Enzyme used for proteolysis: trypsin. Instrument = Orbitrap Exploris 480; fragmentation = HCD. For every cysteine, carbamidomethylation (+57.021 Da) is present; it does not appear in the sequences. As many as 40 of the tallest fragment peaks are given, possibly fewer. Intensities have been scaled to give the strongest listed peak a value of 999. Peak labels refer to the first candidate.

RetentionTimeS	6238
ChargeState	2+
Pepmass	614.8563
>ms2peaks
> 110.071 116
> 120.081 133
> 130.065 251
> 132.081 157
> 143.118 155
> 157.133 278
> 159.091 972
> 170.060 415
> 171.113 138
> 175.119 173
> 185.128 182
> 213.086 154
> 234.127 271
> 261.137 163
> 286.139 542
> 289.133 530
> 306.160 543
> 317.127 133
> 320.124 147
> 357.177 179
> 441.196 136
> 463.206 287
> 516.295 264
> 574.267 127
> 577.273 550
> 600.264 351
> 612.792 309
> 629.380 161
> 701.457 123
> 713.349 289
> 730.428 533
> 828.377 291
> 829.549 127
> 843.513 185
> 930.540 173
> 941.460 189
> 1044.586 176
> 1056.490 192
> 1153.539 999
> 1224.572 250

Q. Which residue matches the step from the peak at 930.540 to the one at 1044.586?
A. Observed difference: 114.046. Matching residue: asparagine (N). Residue mass: 114.043.

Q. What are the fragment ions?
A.
y1+: 175.119
y4+: 516.295
y5+: 629.380
y6+: 730.428
y7+: 843.513
y8+: 930.540
y9+: 1044.586
b2+: 185.128
a2+: 157.133

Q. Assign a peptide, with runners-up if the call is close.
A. ALNSLTLPMIR (prob. 99%)
Likely interfering peptide: WFDGIAPDLDLHCQR, 3+, precursor 614.96. Ions: y3+ 463.206, y4+ 600.264, y5+ 713.349, y6+ 828.377, y7+ 941.460, y8+ 1056.490, y9+ 1153.539, y10+ 1224.572